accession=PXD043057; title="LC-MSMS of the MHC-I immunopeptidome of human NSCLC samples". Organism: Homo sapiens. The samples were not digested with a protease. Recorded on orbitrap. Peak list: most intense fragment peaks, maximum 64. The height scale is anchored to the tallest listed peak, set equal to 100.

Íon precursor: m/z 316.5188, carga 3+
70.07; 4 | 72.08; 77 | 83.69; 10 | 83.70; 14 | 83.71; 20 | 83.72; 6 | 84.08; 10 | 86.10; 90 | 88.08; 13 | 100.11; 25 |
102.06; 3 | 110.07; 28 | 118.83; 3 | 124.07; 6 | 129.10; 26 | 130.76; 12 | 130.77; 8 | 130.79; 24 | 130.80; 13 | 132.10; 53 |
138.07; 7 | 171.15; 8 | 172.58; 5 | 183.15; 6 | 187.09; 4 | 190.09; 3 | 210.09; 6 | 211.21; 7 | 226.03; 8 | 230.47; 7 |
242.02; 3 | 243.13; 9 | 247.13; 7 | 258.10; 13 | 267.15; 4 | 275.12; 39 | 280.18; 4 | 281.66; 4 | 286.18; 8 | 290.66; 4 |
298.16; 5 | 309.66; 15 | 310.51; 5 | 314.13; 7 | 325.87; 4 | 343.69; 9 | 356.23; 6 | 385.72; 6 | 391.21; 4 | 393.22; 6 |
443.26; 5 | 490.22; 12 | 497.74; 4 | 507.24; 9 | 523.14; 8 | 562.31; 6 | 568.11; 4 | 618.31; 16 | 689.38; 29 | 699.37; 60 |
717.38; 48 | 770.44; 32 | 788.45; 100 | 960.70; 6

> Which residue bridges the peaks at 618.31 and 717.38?
A residue mass of 99.07, that of valine (V), matches the observed gap of 99.07.

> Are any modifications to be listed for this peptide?
No, none.

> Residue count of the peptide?
Residues: 9.

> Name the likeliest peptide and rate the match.
HHSGAKVVL (near certain)

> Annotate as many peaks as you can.
y1 = 132.10 | b2 = 275.12 | b2^2 = 138.07 | b4^2 = 210.09 | b5 = 490.22 | b6 = 618.31 | b6^2 = 309.66 | b7 = 717.38 | b3-H2O^2 = 172.58 | b7-H2O = 699.37 | a2 = 247.13 | a7 = 689.38 | p-H2O^3 = 310.51 | internal-GAKV = 356.23 | immonium V = 72.08 | immonium K-NH3 = 84.08 | immonium L/I = 86.10 | immonium H = 110.07

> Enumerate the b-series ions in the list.
b2, b4, b5, b6 and b7.

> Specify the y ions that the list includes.
y1.